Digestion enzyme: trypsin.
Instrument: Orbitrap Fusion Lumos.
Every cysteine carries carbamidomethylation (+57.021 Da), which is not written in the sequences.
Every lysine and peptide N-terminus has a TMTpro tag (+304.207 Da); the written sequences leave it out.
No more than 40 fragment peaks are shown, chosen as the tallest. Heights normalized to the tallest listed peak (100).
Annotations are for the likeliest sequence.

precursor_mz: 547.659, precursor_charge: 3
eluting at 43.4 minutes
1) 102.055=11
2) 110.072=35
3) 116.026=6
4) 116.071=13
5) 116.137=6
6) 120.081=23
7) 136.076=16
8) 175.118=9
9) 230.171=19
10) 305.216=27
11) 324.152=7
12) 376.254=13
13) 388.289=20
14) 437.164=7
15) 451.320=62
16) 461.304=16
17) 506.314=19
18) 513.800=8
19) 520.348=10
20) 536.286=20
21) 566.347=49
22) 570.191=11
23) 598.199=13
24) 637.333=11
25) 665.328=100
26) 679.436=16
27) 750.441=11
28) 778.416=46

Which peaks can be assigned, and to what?
y1 (451.320) | y2 (566.347) | y3 (679.436) | b1 (376.254) | b2 (536.286) | b3 (665.328) | b4 (778.416) | a3 (637.333) | immonium E (102.055) | cleaved tag (305.216)

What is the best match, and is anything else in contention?
ACELLAIDK [0.99]

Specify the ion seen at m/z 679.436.
The peak at m/z 679.436 is assigned to y3, which represents the last 3 residues (IDK), charge 1+.

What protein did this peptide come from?
DNA fragmentation factor subunit alpha (Dffa, O54786), residues 46 to 54.

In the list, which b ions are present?
b1, b2, b3 and b4.